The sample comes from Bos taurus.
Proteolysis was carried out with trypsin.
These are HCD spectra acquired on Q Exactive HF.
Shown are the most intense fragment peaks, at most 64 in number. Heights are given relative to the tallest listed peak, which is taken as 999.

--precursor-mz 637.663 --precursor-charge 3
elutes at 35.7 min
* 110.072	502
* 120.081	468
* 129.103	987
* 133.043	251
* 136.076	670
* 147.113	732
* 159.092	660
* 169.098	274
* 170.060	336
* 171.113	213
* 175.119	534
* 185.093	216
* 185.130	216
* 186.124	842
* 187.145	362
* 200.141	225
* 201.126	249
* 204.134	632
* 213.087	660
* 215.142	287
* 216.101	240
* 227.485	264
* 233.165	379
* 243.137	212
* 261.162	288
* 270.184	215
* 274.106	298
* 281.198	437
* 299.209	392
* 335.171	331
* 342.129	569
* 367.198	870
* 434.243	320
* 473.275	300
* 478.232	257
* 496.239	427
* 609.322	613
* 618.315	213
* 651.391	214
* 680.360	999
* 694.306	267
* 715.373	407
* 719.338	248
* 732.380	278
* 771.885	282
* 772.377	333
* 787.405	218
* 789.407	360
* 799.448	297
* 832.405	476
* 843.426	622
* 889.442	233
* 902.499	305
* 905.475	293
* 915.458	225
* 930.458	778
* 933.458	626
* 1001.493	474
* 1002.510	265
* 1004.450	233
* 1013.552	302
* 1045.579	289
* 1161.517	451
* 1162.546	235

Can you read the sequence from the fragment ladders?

Neutral precursor mass: 1909.967 Da, from m/z 637.663 at charge 3+.

Starting from water plus a proton (19.018), the y series reads from the C-terminus:
y1 147.113: +128.095 = K
y2 204.134: +57.021 = G
y3 367.198: +163.064 = Y
y4 496.239: +129.041 = E
y5 609.322: +113.083 = L/I
y6 680.360: +71.038 = A
y7 843.426: +163.066 = Y
y8 930.458: +87.032 = S
y9 1001.493: +71.035 = A
y10 1161.517: +160.024 = C(+57.02)
The gap from the last y ion to the whole peptide (MH+) is 749.46, which corresponds to a gap (residues unknown)

b ladder, read from the N-terminal end, beginning with a proton (1.007):
b2 186.124: +185.117 = a gap that could be G + K
b3 299.209: +113.085 = L/I
b ion 651.391: +352.182 = a gap (residues unknown)

From b 651.391, y 1161.517 and the neutral mass: 99.07 = V

Result: [gap 185.117]L[gap 352.182]VC[Carbamidomethyl]ASYALEYGK, incomplete where a mass is shown. Mass does not tell L from I, so L stands for either.

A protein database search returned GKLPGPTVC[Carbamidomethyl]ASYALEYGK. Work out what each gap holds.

- GK: calculated 185.116, observed 185.117
- PGPT: calculated 352.175, observed 352.182
Whole peptide: calculated 1909.961 Da, measured 1909.967.

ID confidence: confident
What each peak is:
mz,ion
129.10,y1-H2O
133.04,imm. C(cam)
136.08,imm. Y
147.11,y1
169.10,b2-NH3
186.12,b2
204.13,y2
281.20,b3-H2O
299.21,b3
367.20,y3
478.23,y4-H2O
496.24,y4
609.32,y5
651.39,b7
680.36,y6
843.43,y7
930.46,y8
1001.49,y9
1161.52,y10